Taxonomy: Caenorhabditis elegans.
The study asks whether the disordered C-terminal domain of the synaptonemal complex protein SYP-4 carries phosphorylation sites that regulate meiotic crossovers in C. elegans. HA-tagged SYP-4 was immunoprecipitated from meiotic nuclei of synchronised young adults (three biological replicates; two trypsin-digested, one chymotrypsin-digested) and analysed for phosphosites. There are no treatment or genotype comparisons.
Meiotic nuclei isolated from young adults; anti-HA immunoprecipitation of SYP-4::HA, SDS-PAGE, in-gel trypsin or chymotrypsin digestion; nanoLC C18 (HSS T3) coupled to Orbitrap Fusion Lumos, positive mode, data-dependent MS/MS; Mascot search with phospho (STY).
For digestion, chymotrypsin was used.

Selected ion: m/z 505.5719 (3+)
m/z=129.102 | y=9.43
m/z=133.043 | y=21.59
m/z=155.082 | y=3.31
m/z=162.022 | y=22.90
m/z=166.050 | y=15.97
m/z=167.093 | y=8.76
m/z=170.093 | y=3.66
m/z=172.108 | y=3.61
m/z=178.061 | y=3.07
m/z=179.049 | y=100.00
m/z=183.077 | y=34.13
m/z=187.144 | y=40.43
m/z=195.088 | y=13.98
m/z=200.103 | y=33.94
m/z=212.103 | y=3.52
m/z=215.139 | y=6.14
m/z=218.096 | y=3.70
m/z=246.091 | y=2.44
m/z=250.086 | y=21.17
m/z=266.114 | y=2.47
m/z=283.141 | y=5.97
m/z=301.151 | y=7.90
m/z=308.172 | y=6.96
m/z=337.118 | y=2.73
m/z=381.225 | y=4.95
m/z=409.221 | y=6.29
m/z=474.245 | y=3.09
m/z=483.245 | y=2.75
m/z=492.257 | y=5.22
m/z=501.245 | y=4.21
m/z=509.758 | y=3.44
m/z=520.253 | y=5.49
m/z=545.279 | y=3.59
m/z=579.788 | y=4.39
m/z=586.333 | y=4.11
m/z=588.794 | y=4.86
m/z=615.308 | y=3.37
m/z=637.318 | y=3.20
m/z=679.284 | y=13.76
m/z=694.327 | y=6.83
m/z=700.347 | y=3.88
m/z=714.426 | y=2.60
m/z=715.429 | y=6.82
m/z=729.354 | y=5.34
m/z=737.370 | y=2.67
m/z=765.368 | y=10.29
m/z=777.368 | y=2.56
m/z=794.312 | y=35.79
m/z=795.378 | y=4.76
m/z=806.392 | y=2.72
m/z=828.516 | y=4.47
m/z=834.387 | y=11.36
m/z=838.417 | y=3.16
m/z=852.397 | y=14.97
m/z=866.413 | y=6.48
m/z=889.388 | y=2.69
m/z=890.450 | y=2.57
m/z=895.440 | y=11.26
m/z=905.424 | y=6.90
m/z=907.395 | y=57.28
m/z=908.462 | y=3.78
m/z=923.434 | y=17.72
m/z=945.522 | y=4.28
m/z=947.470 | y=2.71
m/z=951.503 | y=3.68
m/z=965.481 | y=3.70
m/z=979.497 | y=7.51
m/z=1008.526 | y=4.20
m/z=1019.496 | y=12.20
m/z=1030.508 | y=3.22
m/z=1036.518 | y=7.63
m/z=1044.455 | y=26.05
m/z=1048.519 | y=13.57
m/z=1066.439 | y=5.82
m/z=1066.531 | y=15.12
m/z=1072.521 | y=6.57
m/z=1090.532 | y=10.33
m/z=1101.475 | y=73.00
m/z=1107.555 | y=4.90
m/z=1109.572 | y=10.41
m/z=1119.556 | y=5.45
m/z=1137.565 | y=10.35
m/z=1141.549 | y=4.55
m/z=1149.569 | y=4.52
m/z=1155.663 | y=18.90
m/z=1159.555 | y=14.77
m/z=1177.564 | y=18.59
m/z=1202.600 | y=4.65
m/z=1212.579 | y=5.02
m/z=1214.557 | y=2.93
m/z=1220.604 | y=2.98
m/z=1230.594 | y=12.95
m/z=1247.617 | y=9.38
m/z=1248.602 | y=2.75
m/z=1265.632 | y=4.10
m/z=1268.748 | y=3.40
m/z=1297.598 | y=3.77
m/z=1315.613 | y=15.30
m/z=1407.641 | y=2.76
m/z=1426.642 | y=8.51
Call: AQTIGHLDRDASAC(+57.02), probability 99%
Modified residues: carbamidomethylation on C14
Formula: C60H99N21O23S
Theoretical neutral mass: 1513.6943 Da
Mass error: -0.3 ppm
Explained intensity: 56%
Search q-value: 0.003
Organism: Caenorhabditis elegans
Observed mass: 1513.694 Da
Termini: one end was not made by the enzyme
Residues the ladder does not order: A1-Q2, R9-D10
Annotation: Imm-C(cam) = 133.043, internal GH-CO = 167.093, a2+ = 172.108, y1+ = 179.049, b2-NH3+ = 183.077, internal TI-CO = 187.144, internal GH = 195.088, b2+ = 200.103, internal TI = 215.139, y2+ = 250.086, b3-H2O+ = 283.141, b3+ = 301.151, internal IGH = 308.172, y3+ = 337.118, internal TIGH = 409.221, b10-H2O++ = 545.279, y6+ = 679.284, y7+ = 794.312, y8-H2O+ = 889.388, y8+ = 907.395, y9+ = 1044.455, b10-NH3+ = 1090.532, y10+ = 1101.475, b10+ = 1107.555, y11+ = 1214.557, b12-H2O+ = 1247.617, b12-NH3+ = 1248.602, b12+ = 1265.632, y12-H2O+ = 1297.598, y12+ = 1315.613, y13-NH3+ = 1426.642